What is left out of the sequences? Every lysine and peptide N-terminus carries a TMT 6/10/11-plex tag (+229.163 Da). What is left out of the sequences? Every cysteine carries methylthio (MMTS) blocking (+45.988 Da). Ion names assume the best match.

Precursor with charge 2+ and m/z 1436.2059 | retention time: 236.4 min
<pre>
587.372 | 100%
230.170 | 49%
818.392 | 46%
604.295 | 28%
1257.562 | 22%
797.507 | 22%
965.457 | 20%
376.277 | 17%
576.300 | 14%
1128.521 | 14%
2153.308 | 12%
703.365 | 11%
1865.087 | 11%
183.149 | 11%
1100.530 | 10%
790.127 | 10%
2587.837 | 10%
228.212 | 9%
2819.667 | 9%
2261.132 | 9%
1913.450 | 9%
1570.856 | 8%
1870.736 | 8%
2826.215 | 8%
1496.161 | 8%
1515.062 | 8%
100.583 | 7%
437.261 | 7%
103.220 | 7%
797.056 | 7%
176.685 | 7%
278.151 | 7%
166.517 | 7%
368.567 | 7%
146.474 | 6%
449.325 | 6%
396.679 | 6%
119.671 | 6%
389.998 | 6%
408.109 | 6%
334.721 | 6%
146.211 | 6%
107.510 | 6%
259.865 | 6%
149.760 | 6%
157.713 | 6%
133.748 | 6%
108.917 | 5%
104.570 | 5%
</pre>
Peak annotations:
mz,ion
376.277,y1
587.372,y3
797.507,y5
604.295,b3
703.365,b4
818.392,b5
965.457,b6
1128.521,b7
1257.562,b8
576.300,a3
1100.530,a7
230.170,cleaved tag
Leading candidate: MNEVDFYEPFMDEPTPIPNK
ID confidence: 90%
Runners-up: none found
Mods: only the fixed ones
Molecular formula: C125[13C]8H197N25[15N]2O39S2
Precursor error: +2.1 ppm
Matched intensity: 56%
Backbone bonds with an ion: 9 of 19
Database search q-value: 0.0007
Source protein: Calsequestrin-2 (CASQ2, P31235)
Location: 211-230
Measured neutral mass: 2870.397 Da

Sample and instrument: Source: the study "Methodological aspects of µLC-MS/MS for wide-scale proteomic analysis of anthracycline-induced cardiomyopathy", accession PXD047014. Sample species: Oryctolagus cuniculus. Sample details: strain: New Zealand White; material: left ventricular myocardium; tmt channels: daunorubicin-treated and saline control, 3 animals each. Protease: trypsin. Note that the data were acquired on Q Exactive with HCD fragmentation.